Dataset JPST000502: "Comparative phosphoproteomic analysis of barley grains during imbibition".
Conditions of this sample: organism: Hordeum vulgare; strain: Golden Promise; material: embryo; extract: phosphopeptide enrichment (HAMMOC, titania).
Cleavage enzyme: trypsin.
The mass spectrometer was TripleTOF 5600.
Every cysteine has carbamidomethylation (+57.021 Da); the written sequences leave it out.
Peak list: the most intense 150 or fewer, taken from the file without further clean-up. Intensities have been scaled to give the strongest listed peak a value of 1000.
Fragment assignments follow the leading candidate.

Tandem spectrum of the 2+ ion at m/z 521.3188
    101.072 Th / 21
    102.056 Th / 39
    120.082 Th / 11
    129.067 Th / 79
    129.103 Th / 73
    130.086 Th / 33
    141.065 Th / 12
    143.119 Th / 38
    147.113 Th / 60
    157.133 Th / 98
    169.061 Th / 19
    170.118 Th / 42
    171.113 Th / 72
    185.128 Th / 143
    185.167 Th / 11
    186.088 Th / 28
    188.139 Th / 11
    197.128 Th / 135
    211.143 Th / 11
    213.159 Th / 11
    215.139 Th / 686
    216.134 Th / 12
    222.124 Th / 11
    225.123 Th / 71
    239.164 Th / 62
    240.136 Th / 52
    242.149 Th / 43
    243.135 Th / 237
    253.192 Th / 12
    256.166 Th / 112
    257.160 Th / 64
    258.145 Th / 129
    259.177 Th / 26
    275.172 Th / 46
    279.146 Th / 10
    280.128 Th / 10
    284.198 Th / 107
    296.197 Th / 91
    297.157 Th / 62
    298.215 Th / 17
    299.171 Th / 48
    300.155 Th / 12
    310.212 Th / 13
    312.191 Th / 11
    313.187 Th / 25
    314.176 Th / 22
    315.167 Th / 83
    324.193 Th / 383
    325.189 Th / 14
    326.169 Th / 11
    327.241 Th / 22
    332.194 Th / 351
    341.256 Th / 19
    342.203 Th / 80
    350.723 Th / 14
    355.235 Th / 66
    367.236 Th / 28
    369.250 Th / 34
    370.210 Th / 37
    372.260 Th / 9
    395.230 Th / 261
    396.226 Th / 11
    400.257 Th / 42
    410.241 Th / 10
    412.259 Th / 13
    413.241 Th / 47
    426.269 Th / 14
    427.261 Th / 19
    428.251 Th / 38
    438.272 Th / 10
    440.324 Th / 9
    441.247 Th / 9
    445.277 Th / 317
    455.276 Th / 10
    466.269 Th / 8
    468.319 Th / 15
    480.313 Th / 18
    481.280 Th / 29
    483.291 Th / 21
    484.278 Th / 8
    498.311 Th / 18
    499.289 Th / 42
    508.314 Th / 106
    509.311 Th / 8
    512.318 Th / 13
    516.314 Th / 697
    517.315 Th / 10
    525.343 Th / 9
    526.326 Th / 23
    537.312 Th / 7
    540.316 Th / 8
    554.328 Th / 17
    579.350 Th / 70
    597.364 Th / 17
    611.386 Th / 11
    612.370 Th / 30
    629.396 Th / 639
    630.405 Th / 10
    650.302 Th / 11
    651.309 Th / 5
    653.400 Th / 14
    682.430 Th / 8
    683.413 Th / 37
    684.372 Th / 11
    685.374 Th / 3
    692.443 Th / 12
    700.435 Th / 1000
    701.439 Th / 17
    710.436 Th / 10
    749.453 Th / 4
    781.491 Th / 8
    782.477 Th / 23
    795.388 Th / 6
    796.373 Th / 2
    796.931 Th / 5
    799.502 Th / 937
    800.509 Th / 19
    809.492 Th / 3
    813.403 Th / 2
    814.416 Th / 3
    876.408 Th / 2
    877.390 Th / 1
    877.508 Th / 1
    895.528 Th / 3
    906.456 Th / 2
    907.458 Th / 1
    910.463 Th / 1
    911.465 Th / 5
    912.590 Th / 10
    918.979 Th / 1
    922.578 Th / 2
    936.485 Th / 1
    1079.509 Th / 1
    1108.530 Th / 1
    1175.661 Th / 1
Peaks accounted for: [(147.113, "y1 +K"), (275.172, "y2 +Q"), (332.194, "y3 +G"), (445.277, "y4 +L"), (516.314, "y5 +A"), (629.396, "y6 +L"), (700.435, "y7 +A"), (350.723, "y7^2"), (799.502, "y8 +V"), (400.257, "y8^2"), (912.590, "y9 +I"), (243.135, "b2 +EI"), (342.203, "b3 +V"), (413.241, "b4 +A"), (526.326, "b5 +L"), (597.364, "b6 +A"), (895.528, "b9 +LGQ"), (129.103, "y1-18"), (130.086, "y1-17"), (257.160, "y2-18"), (258.145, "y2-17"), (315.167, "y3-17"), (428.251, "y4-17"), (499.289, "y5-17"), (612.370, "y6-17"), (683.413, "y7-17"), (782.477, "y8-17"), (225.123, "b2-18"), (324.193, "b3-18"), (395.230, "b4-18"), (508.314, "b5-18"), (579.350, "b6-18"), (692.443, "b7-18"), (749.453, "b8-18"), (877.508, "b9-18"), (102.056, "a1"), (215.139, "a2"), (512.318, "precursor-18^2"), (143.119, "int(VA-28)"), (157.133, "int(AL-28)"), (171.113, "int(VA)"), (185.128, "int(AL)"), (185.167, "int(IV-28)"), (186.088, "int(GQ)"), (213.159, "int(IV)"), (242.149, "int(ALG)"), (256.166, "int(ALA)"), (284.198, "int(IVA)"), (298.215, "int(LAL)"), (299.171, "int(LGQ)"), (355.235, "int(VALA)"), (369.250, "int(ALAL)"), (370.210, "int(ALGQ)"), (101.072, "imm. Q"), (517.315, "y5+i"), (701.439, "y7+i"), (800.509, "y8+i")]
Best hit: EIVALALGQK, 99%
Matched intensity: 86%
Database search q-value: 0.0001
Precursor neutral mass: 1040.623 Da
Residues whose order the peaks leave open: none